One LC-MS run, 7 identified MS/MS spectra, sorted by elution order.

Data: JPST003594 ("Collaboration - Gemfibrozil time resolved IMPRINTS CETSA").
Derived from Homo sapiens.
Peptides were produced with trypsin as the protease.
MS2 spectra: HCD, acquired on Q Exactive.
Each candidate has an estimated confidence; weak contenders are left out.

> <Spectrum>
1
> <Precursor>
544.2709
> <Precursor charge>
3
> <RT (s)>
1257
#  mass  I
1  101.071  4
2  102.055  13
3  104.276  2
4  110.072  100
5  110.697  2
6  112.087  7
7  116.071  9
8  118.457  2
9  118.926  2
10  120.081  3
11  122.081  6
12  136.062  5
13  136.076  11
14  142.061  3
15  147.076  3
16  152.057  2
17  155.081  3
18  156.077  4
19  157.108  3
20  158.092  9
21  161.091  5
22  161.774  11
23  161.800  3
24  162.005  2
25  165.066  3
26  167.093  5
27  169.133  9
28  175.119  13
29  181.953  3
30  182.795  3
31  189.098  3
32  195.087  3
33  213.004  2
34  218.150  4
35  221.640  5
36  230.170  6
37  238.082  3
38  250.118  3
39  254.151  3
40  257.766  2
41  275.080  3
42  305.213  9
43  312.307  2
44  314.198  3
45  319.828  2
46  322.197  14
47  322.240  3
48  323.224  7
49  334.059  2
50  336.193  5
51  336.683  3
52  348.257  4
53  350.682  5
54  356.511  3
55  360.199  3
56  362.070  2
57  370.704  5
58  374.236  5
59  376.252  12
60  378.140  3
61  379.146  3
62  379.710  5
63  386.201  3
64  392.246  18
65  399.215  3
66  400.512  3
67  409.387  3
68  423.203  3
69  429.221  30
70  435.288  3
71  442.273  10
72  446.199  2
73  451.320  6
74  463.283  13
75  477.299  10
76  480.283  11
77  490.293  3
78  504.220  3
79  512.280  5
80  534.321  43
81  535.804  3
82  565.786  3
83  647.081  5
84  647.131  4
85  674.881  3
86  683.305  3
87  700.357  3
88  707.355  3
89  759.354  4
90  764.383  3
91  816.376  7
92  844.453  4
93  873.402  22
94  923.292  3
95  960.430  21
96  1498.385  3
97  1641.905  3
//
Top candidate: [+304.2071]-ATGHSGGGC[+57.0215]IS[-18.0106]QGR (90%)
Precursor error: -3.5 ppm; Protein's organism: Homo sapiens; Stretches of unproven order: G8-I10, Q12-G13
Fragment ions: [(175.119, "y1 +R"), (360.199, "y3 +QG"), (429.221, "y4 +S[-18.0106]"), (759.354, "y7 +GC[+57.0215]I"), (816.376, "y8 +G"), (873.402, "y9 +G"), (960.430, "y10 +S"), (376.252, "b1 +[+304.2071]-A"), (477.299, "b2 +T"), (534.321, "b3 +G"), (336.193, "b4^2+ +H"), (379.710, "b5^2+ +S"), (157.108, "y1-H2O"), (158.092, "y1-NH3"), (370.704, "b5-H2O^2+"), (399.215, "b6-H2O^2+"), (348.257, "a1"), (167.093, "int. GH-CO"), (195.087, "int. GH"), (275.080, "int. GGC[+57.0215]"), (101.071, "Imm-Q"), (110.072, "Imm-H"), (112.087, "Imm-R-NH3"), (305.213, "intact tag")]

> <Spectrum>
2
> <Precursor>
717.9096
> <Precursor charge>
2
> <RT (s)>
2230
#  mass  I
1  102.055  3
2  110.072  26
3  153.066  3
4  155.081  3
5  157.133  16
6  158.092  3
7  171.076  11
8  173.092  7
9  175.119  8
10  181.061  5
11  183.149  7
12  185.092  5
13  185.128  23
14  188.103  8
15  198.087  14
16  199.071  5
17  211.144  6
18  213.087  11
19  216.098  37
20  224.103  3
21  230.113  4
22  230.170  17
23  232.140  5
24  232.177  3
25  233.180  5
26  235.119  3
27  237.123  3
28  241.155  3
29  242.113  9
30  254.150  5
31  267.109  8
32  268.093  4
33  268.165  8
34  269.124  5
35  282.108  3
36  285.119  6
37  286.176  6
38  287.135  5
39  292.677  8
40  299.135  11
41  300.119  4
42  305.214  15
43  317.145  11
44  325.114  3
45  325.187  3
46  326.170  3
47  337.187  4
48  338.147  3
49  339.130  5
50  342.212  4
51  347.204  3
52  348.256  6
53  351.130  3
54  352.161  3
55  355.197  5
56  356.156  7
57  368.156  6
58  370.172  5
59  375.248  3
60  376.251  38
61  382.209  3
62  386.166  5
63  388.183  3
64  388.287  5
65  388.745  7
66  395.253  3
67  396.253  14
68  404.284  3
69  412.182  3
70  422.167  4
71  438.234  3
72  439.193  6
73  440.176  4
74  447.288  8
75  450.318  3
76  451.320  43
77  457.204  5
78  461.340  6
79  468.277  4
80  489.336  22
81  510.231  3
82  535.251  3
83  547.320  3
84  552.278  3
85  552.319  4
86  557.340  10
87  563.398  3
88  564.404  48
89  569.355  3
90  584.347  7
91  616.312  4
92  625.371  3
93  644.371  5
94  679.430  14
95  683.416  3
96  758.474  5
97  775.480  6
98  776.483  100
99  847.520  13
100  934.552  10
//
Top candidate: LATNTSAPDLK[+304.2071] (99%)
Precursor error: -0.3 ppm; Protein's organism: Homo sapiens; Stretches of unproven order: L1-A2, N4-T5
Fragment ions: [(451.320, "y1 +K[+304.2071]"), (564.404, "y2 +L"), (679.430, "y3 +D"), (776.483, "y4 +P"), (847.520, "y5 +A"), (934.552, "y6 +S"), (185.128, "b2 +LA"), (286.176, "b3 +T"), (758.474, "y4-H2O"), (268.165, "b3-H2O"), (382.209, "b4-H2O"), (157.133, "a2"), (269.124, "int. ATN-H2O"), (287.135, "int. ATN"), (299.135, "int. TNT-H2O"), (317.145, "int. TNT"), (326.170, "int. PDL"), (388.183, "int. ATNT"), (305.214, "intact tag")]

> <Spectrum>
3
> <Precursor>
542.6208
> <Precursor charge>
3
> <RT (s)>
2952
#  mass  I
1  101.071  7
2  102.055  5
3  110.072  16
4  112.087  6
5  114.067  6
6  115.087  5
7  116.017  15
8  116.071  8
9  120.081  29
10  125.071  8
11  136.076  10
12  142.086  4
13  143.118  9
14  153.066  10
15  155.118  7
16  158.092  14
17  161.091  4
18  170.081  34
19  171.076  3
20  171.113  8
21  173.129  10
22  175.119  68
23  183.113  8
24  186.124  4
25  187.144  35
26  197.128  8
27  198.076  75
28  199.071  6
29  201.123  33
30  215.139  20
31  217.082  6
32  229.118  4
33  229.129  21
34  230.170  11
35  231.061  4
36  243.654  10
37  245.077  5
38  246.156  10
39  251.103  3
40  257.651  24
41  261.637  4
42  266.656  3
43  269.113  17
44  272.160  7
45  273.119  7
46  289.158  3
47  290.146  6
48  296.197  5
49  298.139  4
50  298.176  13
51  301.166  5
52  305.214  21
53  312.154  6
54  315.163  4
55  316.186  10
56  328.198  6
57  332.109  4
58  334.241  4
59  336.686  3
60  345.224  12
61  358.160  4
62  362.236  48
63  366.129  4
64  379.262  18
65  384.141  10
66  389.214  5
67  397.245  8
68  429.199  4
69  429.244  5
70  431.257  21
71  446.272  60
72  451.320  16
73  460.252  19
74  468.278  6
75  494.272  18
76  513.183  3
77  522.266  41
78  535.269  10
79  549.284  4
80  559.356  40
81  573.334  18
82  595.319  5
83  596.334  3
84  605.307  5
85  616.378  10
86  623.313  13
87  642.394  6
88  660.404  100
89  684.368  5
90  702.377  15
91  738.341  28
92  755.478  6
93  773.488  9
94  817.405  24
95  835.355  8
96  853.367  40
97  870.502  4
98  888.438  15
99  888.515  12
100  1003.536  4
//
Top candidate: [+304.2071]-GC[+57.0215]TDN[+0.9840]LTLTVAR (99%)
Precursor error: -0.6 ppm; Protein's organism: Homo sapiens; Stretches of unproven order: none
Fragment ions: [(175.119, "y1 +R"), (246.156, "y2 +A"), (345.224, "y3 +V"), (446.272, "y4 +T"), (559.356, "y5 +L"), (660.404, "y6 +T"), (773.488, "y7 +L"), (888.515, "y8 +N[+0.9840]"), (1003.536, "y9 +D"), (362.236, "b1 +[+304.2071]-G"), (522.266, "b2 +C[+57.0215]"), (623.313, "b3 +T"), (738.341, "b4 +D"), (853.367, "b5 +N[+0.9840]"), (158.092, "y1-NH3"), (229.129, "y2-NH3"), (328.198, "y3-NH3"), (429.244, "y4-NH3"), (642.394, "y6-H2O"), (755.478, "y7-H2O"), (870.502, "y8-H2O"), (605.307, "b3-H2O"), (835.355, "b5-H2O"), (334.241, "a1"), (494.272, "a2"), (595.319, "a3"), (143.118, "int. VA-CO"), (171.113, "int. VA"), (173.129, "int. TV-CO"), (183.113, "int. TV-H2O"), (187.144, "int. LT-CO"), (197.128, "int. LT-H2O"), (199.071, "int. TD-H2O"), (201.123, "int. TV"), (215.139, "int. LT"), (217.082, "int. TD"), (229.118, "int. N[+0.9840]L"), (231.061, "int. DN[+0.9840]"), (272.160, "int. TVA"), (298.176, "int. TLT-H2O"), (316.186, "int. TLT"), (332.109, "int. TDN[+0.9840]"), (112.087, "Imm-R-NH3"), (305.214, "intact tag")]

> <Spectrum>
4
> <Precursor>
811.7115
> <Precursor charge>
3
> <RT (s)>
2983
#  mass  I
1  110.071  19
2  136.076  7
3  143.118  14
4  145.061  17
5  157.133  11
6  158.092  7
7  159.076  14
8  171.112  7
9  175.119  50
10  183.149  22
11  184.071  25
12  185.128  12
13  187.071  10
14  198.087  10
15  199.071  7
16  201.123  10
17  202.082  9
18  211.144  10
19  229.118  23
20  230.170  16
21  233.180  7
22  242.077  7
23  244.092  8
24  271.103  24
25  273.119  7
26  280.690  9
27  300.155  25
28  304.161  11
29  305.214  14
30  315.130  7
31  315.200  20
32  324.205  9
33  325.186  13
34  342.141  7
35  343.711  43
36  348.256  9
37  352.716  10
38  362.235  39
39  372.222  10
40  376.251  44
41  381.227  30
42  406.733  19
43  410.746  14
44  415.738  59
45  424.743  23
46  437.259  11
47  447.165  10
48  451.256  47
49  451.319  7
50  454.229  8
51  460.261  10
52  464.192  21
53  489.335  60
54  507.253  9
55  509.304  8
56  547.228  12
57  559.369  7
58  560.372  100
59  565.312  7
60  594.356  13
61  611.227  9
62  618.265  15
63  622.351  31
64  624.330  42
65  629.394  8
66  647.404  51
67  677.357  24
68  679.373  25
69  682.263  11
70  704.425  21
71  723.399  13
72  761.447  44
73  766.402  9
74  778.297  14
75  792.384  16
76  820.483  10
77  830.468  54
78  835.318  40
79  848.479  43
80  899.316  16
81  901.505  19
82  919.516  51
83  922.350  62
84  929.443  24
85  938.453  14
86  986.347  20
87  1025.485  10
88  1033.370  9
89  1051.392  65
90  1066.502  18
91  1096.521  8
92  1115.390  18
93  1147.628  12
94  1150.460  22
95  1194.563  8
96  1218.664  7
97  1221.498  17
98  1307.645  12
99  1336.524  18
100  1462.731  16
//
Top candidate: [+304.2071]-ALASGGSALDAVESGC[+57.0215]AM[+15.9949]C[+57.0215]ER with an M+1 precursor (99%)
Protein's organism: Homo sapiens; Stretches of unproven order: L9-D10, G15-C16
Fragment ions: [(175.119, "y1 +R"), (304.161, "y2 +E"), (464.192, "y3 +C[+57.0215]"), (611.227, "y4 +M[+15.9949]"), (682.263, "y5 +A"), (899.316, "y7 +GC[+57.0215]"), (986.347, "y8 +S"), (1115.390, "y9 +E"), (376.251, "b1 +[+304.2071]-A"), (489.335, "b2 +L"), (560.372, "b3 +A"), (647.404, "b4 +S"), (704.425, "b5 +G"), (761.447, "b6 +G"), (848.479, "b7 +S"), (919.516, "b8 +A"), (1147.628, "b10 +LD"), (1218.664, "b11 +A"), (158.092, "y1-NH3"), (447.165, "y3-NH3"), (547.228, "y4-CH4SO"), (618.265, "y5-CH4SO"), (778.297, "y6-CH4SO"), (835.318, "y7-CH4SO"), (922.350, "y8-CH4SO"), (1051.392, "y9-CH4SO"), (1150.460, "y10-CH4SO"), (1221.498, "y11-CH4SO"), (1336.524, "y12-CH4SO"), (629.394, "b4-H2O"), (830.468, "b7-H2O"), (901.505, "b8-H2O"), (348.256, "a1"), (820.483, "a7"), (184.071, "int. SGG-H2O"), (202.082, "int. SGG"), (273.119, "int. ASGG"), (300.155, "int. ALD"), (305.214, "intact tag")]

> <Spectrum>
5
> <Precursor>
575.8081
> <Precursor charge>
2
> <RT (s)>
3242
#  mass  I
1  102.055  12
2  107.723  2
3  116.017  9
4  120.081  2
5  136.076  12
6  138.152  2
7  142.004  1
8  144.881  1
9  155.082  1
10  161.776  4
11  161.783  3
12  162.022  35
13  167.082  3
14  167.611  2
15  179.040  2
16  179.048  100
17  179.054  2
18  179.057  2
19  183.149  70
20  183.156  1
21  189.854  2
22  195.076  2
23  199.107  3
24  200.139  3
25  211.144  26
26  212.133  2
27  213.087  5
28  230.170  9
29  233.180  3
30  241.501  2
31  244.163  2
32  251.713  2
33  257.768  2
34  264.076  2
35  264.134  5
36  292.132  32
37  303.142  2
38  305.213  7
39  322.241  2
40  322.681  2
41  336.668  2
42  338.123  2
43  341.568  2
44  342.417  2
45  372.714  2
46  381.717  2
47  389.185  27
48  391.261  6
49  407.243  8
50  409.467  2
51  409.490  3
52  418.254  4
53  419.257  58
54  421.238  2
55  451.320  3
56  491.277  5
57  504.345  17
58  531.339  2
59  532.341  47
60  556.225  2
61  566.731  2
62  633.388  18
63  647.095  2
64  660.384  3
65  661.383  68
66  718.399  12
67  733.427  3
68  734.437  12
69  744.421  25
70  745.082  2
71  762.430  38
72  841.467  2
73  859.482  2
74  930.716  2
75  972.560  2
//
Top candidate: [+304.2071]-NLETPLC[+57.0215] (98%)
Precursor error: -0.7 ppm; Protein's organism: Homo sapiens; Stretches of unproven order: none
Fragment ions: [(179.048, "y1 +C[+57.0215]"), (292.132, "y2 +L"), (389.185, "y3 +P"), (419.257, "b1 +[+304.2071]-N"), (532.341, "b2 +L"), (661.383, "b3 +E"), (762.430, "b4 +T"), (859.482, "b5 +P"), (972.560, "b6 +L"), (744.421, "b4-H2O"), (841.467, "b5-H2O"), (391.261, "a1"), (504.345, "a2"), (633.388, "a3"), (734.437, "a4"), (183.149, "int. PL-CO"), (199.107, "int. TP"), (211.144, "int. PL"), (102.055, "Imm-E"), (305.213, "intact tag")]

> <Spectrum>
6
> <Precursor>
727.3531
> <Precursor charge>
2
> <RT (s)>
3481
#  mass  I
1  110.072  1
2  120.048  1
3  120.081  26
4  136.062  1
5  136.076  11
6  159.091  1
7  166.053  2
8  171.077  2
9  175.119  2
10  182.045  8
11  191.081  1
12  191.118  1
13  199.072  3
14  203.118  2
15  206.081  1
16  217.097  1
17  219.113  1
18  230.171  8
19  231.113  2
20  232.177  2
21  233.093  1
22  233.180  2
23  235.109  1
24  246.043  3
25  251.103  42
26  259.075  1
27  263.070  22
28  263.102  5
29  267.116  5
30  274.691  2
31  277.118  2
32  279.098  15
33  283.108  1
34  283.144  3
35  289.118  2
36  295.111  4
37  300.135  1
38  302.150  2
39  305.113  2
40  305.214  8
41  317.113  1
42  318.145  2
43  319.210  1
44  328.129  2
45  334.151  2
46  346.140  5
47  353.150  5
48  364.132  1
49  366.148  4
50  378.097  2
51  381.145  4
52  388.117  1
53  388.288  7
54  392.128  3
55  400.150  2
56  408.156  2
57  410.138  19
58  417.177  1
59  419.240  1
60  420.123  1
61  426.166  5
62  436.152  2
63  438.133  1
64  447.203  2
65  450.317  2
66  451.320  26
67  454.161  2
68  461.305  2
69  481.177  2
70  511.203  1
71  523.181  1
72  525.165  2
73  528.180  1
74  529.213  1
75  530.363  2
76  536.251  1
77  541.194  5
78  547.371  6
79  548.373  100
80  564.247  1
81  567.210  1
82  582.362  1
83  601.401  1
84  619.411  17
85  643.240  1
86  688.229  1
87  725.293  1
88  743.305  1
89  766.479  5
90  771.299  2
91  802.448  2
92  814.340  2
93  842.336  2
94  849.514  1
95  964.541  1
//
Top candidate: DYFDM[+15.9949]FAPK[+304.2071] (99%)
Precursor error: -0.2 ppm; Protein's organism: Homo sapiens; Stretches of unproven order: D1-Y2
Fragment ions: [(451.320, "y1 +K[+304.2071]"), (548.373, "y2 +P"), (619.411, "y3 +A"), (766.479, "y4 +F"), (279.098, "b2 +DY"), (426.166, "b3 +F"), (541.194, "b4 +D"), (688.229, "b5 +M[+15.9949]"), (530.363, "y2-H2O"), (601.401, "y3-H2O"), (849.514, "y5-CH4SO"), (964.541, "y6-CH4SO"), (408.156, "b3-H2O"), (523.181, "b4-H2O"), (771.299, "b6-CH4SO"), (842.336, "b7-CH4SO"), (251.103, "a2"), (191.118, "int. FA-CO"), (219.113, "int. FA"), (235.109, "int. FD-CO"), (263.070, "int. DM[+15.9949]"), (263.102, "int. FD"), (267.116, "int. M[+15.9949]F-CO"), (295.111, "int. M[+15.9949]F"), (366.148, "int. M[+15.9949]FA"), (410.138, "int. FDM[+15.9949]"), (481.177, "int. DM[+15.9949]FA"), (120.081, "Imm-F"), (136.076, "Imm-Y"), (305.214, "intact tag")]

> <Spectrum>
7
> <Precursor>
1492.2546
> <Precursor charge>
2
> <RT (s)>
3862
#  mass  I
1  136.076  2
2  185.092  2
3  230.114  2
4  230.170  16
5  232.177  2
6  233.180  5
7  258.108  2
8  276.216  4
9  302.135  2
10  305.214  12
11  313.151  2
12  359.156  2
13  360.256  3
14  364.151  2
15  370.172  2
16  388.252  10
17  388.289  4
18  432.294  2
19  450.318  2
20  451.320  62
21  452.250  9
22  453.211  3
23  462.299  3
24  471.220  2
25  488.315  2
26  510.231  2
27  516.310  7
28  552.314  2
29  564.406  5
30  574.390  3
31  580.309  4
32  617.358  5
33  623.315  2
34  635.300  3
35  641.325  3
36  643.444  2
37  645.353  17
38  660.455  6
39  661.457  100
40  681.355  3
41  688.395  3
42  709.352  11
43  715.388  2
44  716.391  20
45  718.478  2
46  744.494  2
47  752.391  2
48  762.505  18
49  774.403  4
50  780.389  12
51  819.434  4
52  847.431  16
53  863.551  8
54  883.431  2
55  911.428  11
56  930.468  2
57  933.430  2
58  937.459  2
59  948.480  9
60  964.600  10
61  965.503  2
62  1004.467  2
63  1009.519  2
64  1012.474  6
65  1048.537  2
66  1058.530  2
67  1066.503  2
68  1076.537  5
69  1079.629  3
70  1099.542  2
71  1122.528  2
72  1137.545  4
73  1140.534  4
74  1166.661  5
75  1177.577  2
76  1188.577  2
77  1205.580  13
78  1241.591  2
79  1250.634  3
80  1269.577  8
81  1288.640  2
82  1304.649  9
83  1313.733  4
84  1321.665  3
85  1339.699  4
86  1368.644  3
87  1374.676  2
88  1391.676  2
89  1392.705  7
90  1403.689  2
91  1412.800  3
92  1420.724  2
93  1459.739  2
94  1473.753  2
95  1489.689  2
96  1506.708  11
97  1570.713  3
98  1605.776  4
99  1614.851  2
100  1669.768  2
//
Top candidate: [+304.2071]-M[+15.9949]QEAMTQEVSDVFSDTTTPIK[+304.2071] with an M+1 precursor (99%)
Protein's organism: Homo sapiens; Stretches of unproven order: S10-D11
Fragment ions: [(451.320, "y1 +K[+304.2071]"), (564.406, "y2 +I"), (661.457, "y3 +P"), (762.505, "y4 +T"), (863.551, "y5 +T"), (964.600, "y6 +T"), (1079.629, "y7 +D"), (1166.661, "y8 +S"), (1313.733, "y9 +F"), (1412.800, "y10 +V"), (1614.851, "y12 +SD"), (452.250, "b1 +[+304.2071]-M[+15.9949]"), (580.309, "b2 +Q"), (709.352, "b3 +E"), (780.389, "b4 +A"), (911.428, "b5 +M"), (1012.474, "b6 +T"), (1140.534, "b7 +Q"), (1269.577, "b8 +E"), (1368.644, "b9 +V"), (1570.713, "b11 +SD"), (1669.768, "b12 +V"), (643.444, "y3-H2O"), (744.494, "y4-H2O"), (516.310, "b2-CH4SO"), (645.353, "b3-CH4SO"), (716.391, "b4-CH4SO"), (847.431, "b5-CH4SO"), (948.480, "b6-CH4SO"), (1076.537, "b7-CH4SO"), (1122.528, "b7-H2O"), (1205.580, "b8-CH4SO"), (1304.649, "b9-CH4SO"), (1391.676, "b10-CH4SO"), (1506.708, "b11-CH4SO"), (1605.776, "b12-CH4SO"), (552.314, "a2"), (681.355, "a3"), (752.391, "a4"), (883.431, "a5"), (1241.591, "a8"), (230.114, "int. TQ"), (258.108, "int. QE"), (302.135, "int. VSD"), (359.156, "int. TQE"), (305.214, "intact tag")]